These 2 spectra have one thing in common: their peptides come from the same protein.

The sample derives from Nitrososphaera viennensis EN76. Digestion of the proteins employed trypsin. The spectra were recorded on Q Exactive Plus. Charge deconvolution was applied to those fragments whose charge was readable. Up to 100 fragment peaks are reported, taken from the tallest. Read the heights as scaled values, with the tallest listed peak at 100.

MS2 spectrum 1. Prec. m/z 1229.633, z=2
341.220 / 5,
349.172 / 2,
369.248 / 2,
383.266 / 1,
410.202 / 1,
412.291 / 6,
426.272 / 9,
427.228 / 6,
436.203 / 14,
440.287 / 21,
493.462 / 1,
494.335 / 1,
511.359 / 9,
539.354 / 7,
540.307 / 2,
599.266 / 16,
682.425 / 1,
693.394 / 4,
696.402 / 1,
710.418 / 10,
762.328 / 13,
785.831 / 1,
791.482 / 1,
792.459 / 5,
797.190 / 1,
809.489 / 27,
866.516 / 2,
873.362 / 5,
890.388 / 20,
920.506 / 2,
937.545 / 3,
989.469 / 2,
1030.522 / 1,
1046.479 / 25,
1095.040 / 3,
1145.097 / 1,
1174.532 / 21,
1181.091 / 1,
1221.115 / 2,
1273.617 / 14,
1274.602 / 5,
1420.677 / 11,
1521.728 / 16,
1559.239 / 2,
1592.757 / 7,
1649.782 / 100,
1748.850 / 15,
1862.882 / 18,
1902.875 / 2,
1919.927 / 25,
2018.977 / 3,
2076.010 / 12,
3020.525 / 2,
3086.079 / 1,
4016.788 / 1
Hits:
* VAVIGVGNVGATFVQGVQYYSDSK | 99%
Assignments:
ion	m/z
y3	349.17
y4	436.20
y5	599.27
y6	762.33
y7	890.39
y8	989.47
y9	1046.48
y10	1174.53
y11	1273.62
y12	1420.68
y13	1521.73
y14	1592.76
y15	1649.78
y16	1748.85
y17	1862.88
y18	1919.93
y19	2018.98
y20	2076.01
y21++	1095.04
b4	383.27
b5	440.29
b6	539.35
b8	710.42
b9	809.49
b10	866.52
b11	937.55
y7-NH3	873.36
y18-NH3	1902.88
b8-NH3	693.39
b9-H2O	791.48
b9-NH3	792.46
b11-NH3	920.51
a5	412.29
a6	511.36
a8	682.43
prec-NH3++	1221.12
internal-AVIG	341.22
internal-VIGV	369.25

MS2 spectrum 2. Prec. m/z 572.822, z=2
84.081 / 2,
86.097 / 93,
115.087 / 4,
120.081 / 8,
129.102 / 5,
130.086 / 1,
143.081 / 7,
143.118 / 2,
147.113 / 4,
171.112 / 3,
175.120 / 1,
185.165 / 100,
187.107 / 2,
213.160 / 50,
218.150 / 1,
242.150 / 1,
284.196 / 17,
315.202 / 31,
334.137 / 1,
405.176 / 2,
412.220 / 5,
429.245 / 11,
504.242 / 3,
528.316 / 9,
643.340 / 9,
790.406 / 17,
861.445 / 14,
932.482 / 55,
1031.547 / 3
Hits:
* IVAAFDVNPAK | 99%
Assignments:
ion	m/z
y1	147.11
y2	218.15
y3	315.20
y4	429.25
y5	528.32
y6	643.34
y7	790.41
y8	861.45
y9	932.48
y10	1031.55
b2	213.16
b3	284.20
y1-H2O	129.10
y1-NH3	130.09
y4-NH3	412.22
a2	185.17
internal-AA-CO	115.09
internal-AA	143.08
internal-VA-CO	143.12
internal-VA	171.11
internal-VAA	242.15
internal-AFD	334.14
internal-AAFD	405.18
immonium K-NH3	84.08
immonium L/I	86.10
immonium F	120.08

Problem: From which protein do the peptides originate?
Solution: Putative myo-inositol-1-phosphate synthase (NVIE_008100, A0A060HP99).

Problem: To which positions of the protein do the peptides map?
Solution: VAVIGVGNVGATFVQGVQYYSDSK (8-31), IVAAFDVNPAK (51-61).

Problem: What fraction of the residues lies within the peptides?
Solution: They account for 35 of the protein's 340 residues (10%).